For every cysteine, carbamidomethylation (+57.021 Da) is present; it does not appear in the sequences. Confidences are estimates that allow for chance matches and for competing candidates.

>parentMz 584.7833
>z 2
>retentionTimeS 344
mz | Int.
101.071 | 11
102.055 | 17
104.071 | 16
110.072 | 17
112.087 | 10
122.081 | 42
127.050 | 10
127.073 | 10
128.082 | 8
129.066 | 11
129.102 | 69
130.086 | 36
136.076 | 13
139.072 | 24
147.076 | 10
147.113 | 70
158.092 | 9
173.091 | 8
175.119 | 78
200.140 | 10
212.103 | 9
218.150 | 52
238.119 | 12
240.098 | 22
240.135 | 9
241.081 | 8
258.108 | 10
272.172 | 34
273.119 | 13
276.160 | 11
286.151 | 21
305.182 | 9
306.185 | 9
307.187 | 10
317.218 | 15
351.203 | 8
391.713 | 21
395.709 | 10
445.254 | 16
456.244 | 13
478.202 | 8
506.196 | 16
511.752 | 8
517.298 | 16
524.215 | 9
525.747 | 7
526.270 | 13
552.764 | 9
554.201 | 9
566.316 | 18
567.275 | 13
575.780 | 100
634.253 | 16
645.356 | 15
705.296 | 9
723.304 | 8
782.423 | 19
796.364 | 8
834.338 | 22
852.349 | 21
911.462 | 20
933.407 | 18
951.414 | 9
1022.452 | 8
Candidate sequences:
#1 EQEHQAEVAK [high]
Mods: none | Molecular formula: C48H77N15O19 | Error: +0.0 ppm | Matched intensity: 55% | Bonds covered: 8 of 9 | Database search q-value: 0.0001 | Measured neutral mass: 1167.552 Da
Peak identities: y1 (147.113); y2 (218.150); y3 (317.218); y5 (517.298); y6 (645.356); y7^2 (391.713); y8 (911.462); b2 (258.108); b4 (524.215); b6 (723.304); b7 (852.349); b8 (951.414); b9 (1022.452); y1-18 (129.102); y1-17 (130.086); y2-18 (200.140); y9-17^2 (511.752); b2-18 (240.098); b2-17 (241.081); b4-18 (506.196); b5-18 (634.253); b6-18 (705.296); b7-18 (834.338); b8-18 (933.407); a1 (102.055); p-18^2 (575.780); Q immonium (101.071); H immonium (110.072)

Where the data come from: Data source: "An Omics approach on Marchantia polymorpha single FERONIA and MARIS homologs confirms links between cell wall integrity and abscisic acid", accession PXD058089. The sample was sourced from Marchantia polymorpha. Experimental condition: run type: fraction series; material: thallus with rhizoids; pooled conditions: Tak-1, Tak-2, Mpfer-1, Mpmri-1; extract: strong cation exchange fractionation; fraction: SCX fraction 6. The protease used was trypsin. Fragmentation: HCD; instrument: Q Exactive Plus.